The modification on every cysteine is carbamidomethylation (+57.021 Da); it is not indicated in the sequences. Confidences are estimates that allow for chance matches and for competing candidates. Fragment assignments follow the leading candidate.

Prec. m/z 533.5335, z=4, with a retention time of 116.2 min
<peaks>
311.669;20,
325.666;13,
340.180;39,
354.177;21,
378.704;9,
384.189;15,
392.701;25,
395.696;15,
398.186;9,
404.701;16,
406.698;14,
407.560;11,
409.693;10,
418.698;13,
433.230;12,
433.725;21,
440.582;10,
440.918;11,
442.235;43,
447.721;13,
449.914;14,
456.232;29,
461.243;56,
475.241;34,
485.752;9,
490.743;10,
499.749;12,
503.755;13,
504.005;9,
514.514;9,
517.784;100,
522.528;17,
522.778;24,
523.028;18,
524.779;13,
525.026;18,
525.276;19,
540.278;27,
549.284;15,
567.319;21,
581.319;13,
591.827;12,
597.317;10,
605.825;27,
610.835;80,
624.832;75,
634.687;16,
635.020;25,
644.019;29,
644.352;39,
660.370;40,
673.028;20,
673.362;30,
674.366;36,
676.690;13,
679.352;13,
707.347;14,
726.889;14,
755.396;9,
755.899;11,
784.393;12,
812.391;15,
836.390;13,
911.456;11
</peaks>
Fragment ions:
- 525.276: y5+
- 311.669: y6++ +P
- 679.352: y7+ +G
- 340.180: y7++
- 404.701: y8++ +E
- 461.243: y9++ +L
- 517.784: y10++ +L
- 567.319: y11++ +V
- 610.835: y12++ +S
- 407.560: y12+++
- 660.370: y13++ +V
- 440.582: y13+++
- 634.687: y18+++
- 673.028: y19+++ +S[Formyl]
- 812.391: b7+
- 406.698: b7++
- 911.456: b8+ +V
- 456.232: b8++
- 499.749: b9++ +S
- 549.284: b10++ +V
- 605.825: b11++ +L
- 726.889: b13++ +LE
- 755.396: b14++ +G
- 395.696: y8-H2O++
- 398.186: b7-NH3++
- 447.721: b8-NH3++
- 490.743: b9-H2O++
- 540.278: b10-H2O++
- 597.317: b11-NH3++
- 784.393: a7+
- 440.918: y13+++ isotope
- 635.020: y18+++ isotope
- 673.362: y19+++ isotope
- 755.899: b14++ isotope
Possible sequences:
1) NS[Formyl]DRTPLVSVLLEGPPHSGK (confidence 0.50)
2) NSDRT[Formyl]PLVSVLLEGPPHSGK (confidence 0.30)
The site of the modification is ambiguous.
Precursor neutral mass: 2130.105 Da

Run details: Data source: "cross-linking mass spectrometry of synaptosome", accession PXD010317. The sample comes from Mus musculus. The sample: run type: fraction series; strain: C57BL/6; material: hippocampus; extract: synaptosome fraction; treatment: DSSO cross-linking; fraction: SCX fraction 17. Proteins were subjected to digestion with trypsin. MS2 spectra: CID, acquired on LTQ Orbitrap Elite.